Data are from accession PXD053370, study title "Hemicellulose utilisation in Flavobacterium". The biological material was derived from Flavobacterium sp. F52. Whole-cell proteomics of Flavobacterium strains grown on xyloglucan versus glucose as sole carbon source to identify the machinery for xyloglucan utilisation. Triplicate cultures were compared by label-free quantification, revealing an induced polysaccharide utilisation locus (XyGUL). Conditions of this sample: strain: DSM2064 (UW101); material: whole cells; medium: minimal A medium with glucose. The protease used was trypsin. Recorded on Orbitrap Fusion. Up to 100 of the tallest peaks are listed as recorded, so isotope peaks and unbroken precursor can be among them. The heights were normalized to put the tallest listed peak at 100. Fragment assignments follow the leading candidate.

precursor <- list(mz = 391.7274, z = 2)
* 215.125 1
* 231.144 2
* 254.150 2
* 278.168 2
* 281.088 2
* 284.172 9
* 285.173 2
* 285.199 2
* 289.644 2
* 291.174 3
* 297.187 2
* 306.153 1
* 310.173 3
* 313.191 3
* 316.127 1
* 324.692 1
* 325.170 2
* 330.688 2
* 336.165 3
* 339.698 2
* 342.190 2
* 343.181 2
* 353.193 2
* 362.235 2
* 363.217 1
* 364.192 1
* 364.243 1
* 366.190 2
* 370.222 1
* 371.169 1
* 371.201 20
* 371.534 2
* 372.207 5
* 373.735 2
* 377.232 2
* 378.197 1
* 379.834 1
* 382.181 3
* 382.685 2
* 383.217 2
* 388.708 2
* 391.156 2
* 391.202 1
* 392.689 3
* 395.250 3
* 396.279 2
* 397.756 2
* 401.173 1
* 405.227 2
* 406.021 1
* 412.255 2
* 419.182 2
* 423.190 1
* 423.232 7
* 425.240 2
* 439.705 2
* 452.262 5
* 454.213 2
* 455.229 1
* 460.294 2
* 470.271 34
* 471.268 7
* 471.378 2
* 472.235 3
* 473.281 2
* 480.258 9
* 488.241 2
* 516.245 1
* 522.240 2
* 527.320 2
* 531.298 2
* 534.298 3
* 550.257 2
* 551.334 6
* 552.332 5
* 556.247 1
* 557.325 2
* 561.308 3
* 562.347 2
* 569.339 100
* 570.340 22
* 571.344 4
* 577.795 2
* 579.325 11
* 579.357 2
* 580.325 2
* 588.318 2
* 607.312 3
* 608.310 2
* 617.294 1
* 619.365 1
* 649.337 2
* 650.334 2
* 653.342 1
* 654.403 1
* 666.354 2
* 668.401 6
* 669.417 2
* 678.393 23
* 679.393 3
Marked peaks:
mz,ion
284.172,y2
371.201,y3
470.271,y4
569.339,y5
668.401,y6
313.191,b3
412.255,b4
353.193,y3-H2O
452.262,y4-H2O
551.334,y5-H2O
383.217,p-NH3++
423.232,int. VVSH
285.173,y2 iso1
372.207,y3 iso1
570.340,y5 iso1
571.344,y5 iso2
Ranking:
1. NVVVSHK | very strong, 99%
Mods: none; Mass error: -5.6 ppm; Intensity explained: 53%; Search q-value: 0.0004; Measured neutral mass: 781.440 Da; Residues the ladder does not order: H6-K7